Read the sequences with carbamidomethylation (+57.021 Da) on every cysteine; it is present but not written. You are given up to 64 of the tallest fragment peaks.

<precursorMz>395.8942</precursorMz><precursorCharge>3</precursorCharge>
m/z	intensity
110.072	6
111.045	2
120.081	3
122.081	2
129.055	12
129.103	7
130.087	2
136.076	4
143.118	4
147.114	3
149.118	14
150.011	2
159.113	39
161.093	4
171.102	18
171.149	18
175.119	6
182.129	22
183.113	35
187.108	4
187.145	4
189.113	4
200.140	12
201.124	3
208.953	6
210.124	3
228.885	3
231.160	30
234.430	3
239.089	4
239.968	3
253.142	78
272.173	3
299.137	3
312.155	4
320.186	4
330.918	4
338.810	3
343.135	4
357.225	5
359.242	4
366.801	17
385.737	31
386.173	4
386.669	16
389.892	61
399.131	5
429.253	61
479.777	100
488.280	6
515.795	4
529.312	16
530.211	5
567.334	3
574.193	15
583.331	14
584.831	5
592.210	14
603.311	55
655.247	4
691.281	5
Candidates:
* QVTSGLATRPR [0.99]
Modified residues: none
Calculated monoisotopic mass: 1184.6626 Da
Precursor mass error: -1.5 ppm
Protein match: Nuclear receptor coactivator 1 (NCOA1, Q15788)
Location: 492-502
Neutral mass: 1184.661 Da
Stretches of unproven order: Q1-V2, L6-R9
Explained peaks:
* 175.119 = y_1
* 200.140 = a_2
* 210.124 = b_2-H2O
* 272.173 = y_2
* 312.155 = b_3-NH3
* 320.186 = y_9+++
* 357.225 = y_6++
* 385.737 = y_7++
* 389.892 = precursor-H2O+++
* 429.253 = y_8++
* 479.777 = y_9++
* 583.331 = y_5-NH3

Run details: The sample was sourced from Homo sapiens. The proteins underwent trypsin digestion. Frag. method: HCD.